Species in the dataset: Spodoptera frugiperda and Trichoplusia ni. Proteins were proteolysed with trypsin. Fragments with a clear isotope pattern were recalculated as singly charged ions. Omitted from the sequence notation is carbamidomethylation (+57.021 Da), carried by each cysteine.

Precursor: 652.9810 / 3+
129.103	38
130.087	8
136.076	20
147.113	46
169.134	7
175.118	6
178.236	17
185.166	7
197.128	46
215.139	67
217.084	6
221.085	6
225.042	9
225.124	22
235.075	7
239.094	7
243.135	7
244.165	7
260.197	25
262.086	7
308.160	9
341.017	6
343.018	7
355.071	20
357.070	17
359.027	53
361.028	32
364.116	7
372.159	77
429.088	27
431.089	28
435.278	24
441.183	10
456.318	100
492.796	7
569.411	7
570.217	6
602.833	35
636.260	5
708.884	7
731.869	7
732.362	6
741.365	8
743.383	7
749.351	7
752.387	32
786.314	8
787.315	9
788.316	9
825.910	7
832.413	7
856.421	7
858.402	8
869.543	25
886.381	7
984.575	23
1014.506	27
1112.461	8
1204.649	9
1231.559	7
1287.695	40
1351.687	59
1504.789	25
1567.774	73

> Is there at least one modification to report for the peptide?
Yes, it is modified: oxidation on M3 and oxidation on M6.

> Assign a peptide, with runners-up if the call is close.
ELM(+15.99)SEM(+15.99)GYDGDKIPVIK (almost certain, 99%)

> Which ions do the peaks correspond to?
{"129.103": "y1-18", "130.087": "y1-17", "136.076": "imm Y", "147.113": "y1", "169.134": "PV-28 internal", "197.128": "PV internal", "215.139": "a2", "217.084": "SE internal", "225.124": "b2-18", "235.075": "M(+15.99)S internal", "243.135": "b2", "260.197": "y2", "364.116": "M(+15.99)SE internal", "372.159": "b3-18", "435.278": "y8^2", "456.318": "y4", "492.796": "y9^2", "569.411": "y5", "602.833": "y11^2", "731.869": "y13-18^2", "732.362": "y13-17^2", "869.543": "y8", "984.575": "y9", "1204.649": "y11", "1287.695": "y12-64", "1351.687": "y12", "1567.774": "y14"}

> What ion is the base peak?
m/z 456.318: y4, the last 4 residues (PVIK), charge 1+.

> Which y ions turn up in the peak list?
y1, y2, y4, y5, y8, y9, y11, y12 and y14.

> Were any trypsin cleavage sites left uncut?
Missed cleavages: 1; C-terminal to K12.